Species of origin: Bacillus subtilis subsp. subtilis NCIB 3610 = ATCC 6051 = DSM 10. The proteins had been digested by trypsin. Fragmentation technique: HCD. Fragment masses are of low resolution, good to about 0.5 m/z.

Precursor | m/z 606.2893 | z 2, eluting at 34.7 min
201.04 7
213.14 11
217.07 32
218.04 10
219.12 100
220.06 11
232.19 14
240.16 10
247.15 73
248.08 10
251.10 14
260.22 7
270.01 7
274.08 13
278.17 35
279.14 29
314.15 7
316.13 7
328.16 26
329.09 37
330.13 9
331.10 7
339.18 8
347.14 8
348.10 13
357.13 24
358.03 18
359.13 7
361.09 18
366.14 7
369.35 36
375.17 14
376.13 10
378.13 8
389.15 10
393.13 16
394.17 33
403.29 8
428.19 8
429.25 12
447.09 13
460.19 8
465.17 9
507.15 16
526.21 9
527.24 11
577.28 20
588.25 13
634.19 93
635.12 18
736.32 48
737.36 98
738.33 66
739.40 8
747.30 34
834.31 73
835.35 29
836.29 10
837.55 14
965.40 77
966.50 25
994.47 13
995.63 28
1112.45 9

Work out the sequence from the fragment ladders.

A precursor at m/z 606.2893 with charge 2+ means a neutral mass of 1210.564 Da.

y ladder from the C-terminus, baseline water + proton = 19.018:
y2 232.19: +213.17 = possibly G + R, or N + V
y3 361.09: +128.90 = E
y5 577.28: +216.19 = possibly D + T, or E + S
y6 634.19: +56.91 = G
y7 747.30: +113.11 = L/I
y8 834.31: +87.01 = S
y9 965.40: +131.09 = M
y10 1112.45: +147.05 = F
Delta (MH+ - last y): 99.12 = V

The b ions, taken from the N-terminus, build up from a proton (1.007):
b2 247.15: +246.14 = possibly D + M, or F + V, or M(+15.99) + V
b3 378.13: +130.98 = M
b4 465.17: +87.04 = S

Reading, N- to C-terminus: VFMSLG<216.19>E<213.17> (unresolved stretches are given as masses). Any L could be I.

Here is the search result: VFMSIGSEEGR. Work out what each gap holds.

Gap 216.19 -> SE (216.075)
Gap 213.17 -> GR (213.123)
Total: 1210.565 Da calculated, 1210.564 Da from the precursor.

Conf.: confident
Ions assigned:
- a2, 219.12
- y2, 232.19
- b2, 247.15
- y3, 361.09
- b3, 378.13
- b4-H2O, 447.09
- b4, 465.17
- y5, 577.28
- y6, 634.19
- y6 13C, 635.12
- y7, 747.30
- y8, 834.31
- y8 13C, 835.35
- y9, 965.40
- y9 13C, 966.50
- y10, 1112.45